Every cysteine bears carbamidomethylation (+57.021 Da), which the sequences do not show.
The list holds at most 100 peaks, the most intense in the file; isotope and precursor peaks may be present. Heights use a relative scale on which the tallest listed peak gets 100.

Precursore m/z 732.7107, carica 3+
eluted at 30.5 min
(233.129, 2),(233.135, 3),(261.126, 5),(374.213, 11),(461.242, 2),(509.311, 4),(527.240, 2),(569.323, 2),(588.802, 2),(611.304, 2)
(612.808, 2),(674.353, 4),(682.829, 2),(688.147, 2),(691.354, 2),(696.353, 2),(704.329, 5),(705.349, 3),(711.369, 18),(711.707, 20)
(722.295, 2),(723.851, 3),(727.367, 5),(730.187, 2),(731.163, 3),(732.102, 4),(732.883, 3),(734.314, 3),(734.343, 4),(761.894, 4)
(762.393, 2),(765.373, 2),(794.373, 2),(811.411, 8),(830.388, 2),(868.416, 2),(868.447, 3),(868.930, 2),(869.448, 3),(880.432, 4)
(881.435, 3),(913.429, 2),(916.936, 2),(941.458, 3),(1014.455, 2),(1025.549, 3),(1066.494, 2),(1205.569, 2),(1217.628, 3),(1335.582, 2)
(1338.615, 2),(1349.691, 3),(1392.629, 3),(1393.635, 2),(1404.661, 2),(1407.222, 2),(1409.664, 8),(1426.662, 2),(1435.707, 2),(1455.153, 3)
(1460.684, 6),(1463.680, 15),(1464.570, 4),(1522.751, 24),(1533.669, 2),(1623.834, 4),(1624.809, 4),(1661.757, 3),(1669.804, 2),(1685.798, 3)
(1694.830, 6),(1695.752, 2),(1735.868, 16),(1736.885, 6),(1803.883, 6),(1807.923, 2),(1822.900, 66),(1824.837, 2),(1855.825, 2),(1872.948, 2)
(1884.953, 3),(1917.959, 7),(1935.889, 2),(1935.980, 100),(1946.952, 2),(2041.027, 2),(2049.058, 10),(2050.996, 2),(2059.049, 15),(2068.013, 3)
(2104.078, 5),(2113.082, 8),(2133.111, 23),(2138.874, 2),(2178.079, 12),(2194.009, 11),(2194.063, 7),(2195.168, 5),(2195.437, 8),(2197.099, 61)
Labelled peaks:
y4+: 509.311
y11+: 1338.615
y12+: 1409.664
y12++: 705.349
y13+: 1522.751
y14++: 811.411
y15+: 1735.868
y15++: 868.447
y16+: 1822.900
y17+: 1935.980
y18+: 2049.058
b2+: 261.126
b3+: 374.213
b4+: 461.242
b6+: 674.353
y12-NH3+: 1392.629
y17-H2O+: 1917.959
b15-H2O+: 1669.804
b16-CH4SO+: 1694.830
a2+: 233.135
prec-CH4SO+++: 711.369
prec-CH4SO+++ M+1: 711.707
y12-NH3+ M+1: 1393.635
y15+ M+1: 1736.885
Assignment: M(+15.99)IISNVIADRADEQDAYKK 0.99
PTMs: oxidation on M1 | Elemental formula: C93H154N26O33S | Monoisotopic mass: 2195.0892 Da | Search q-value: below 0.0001 | Source protein: arginine deiminase (D1631_01220, A0A3M7TCR7) | Location: 95-113 | Taxon: Chryseobacterium nematophagum | Observed mass: 2195.110 Da | Stretches of unproven order: D9-D15, A16-K19

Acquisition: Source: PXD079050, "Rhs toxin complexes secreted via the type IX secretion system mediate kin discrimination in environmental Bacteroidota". The sample derives from Chryseobacterium nematophagum. Sample conditions: material: culture supernatant (secreted proteins); time: overnight culture; extract: TCA precipitation. Cleavage enzyme: trypsin. Acquisition was done on timsTOF HT.